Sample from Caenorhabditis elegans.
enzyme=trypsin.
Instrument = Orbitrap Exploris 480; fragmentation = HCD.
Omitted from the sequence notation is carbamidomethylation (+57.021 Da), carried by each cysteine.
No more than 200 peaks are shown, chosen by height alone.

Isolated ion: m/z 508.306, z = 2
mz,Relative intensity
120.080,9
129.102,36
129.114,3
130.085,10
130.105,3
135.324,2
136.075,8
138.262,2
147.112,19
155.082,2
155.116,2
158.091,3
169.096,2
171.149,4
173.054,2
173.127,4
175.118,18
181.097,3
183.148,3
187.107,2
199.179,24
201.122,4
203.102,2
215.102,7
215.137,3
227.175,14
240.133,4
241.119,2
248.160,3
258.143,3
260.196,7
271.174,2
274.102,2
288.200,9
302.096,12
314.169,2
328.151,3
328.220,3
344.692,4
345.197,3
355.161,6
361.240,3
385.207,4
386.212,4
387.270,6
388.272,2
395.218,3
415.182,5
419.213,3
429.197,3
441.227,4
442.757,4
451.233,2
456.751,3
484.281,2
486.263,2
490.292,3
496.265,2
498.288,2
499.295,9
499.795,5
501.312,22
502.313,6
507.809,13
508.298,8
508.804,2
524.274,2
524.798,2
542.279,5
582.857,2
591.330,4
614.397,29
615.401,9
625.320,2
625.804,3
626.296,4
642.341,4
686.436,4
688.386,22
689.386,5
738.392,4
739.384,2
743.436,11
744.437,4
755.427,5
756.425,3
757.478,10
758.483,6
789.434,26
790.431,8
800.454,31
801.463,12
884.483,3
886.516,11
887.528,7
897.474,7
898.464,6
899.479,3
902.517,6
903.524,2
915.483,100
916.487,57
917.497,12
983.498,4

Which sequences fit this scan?
1. ILTPTELTK, confident, 99%

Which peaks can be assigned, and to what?
129.102 → y1-H2O
130.085 → y1-NH3
130.105 → y1-H2O iso1
147.112 → y1
199.179 → a2
227.175 → b2
248.160 → y2
328.151 → internal PTE
328.220 → b3
344.692 → y6++
345.197 → y6++ iso1
361.240 → y3
395.218 → y7++
429.197 → internal TPTE
442.757 → y8-H2O++
490.292 → y4
499.295 → parent-H2O++
499.795 → parent-H2O++ iso1
542.279 → internal PTELT
591.330 → y5
688.386 → y6
689.386 → y6 iso1
789.434 → y7
790.431 → y7 iso1
902.517 → y8
903.524 → y8 iso1

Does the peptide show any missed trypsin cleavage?
None.

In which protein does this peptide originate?
Lateral signaling target protein 2 (lst-2, Q9TZD0), residues 274 to 282.

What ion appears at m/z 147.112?
The peak at m/z 147.112 comes from y1, that is, the last residue (K), charge 1+.